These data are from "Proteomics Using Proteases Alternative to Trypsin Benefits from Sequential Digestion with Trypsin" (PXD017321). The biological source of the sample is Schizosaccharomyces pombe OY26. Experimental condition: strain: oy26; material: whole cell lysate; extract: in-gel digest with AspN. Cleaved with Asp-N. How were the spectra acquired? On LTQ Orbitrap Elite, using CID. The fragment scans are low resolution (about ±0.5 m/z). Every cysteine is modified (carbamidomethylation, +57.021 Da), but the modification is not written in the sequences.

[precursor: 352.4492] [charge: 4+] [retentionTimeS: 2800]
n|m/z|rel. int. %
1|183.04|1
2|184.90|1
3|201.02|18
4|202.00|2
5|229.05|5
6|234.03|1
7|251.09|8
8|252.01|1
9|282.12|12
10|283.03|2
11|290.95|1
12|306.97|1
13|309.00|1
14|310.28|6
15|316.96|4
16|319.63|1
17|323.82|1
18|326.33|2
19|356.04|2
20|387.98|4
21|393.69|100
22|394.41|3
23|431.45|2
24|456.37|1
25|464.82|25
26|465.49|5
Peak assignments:
- 393.69: y11(3+)
- 229.05: b2
- 201.02: a2
- 464.82: y9(2+) or b9-18(2+)
First choice: DILHPGKANISKN
Reliability: 0.85
Competing matches: DILHPGKANLSKN 0.15
I/L variants: identical fragment masses.
Chemical formula: C61H103N19O19
Precursor error: -0.0 ppm
Share of listed intensity explained: 70%
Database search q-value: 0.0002
Neutral mass: 1405.768 Da
Order taken from the database: D1-I2, L3-N13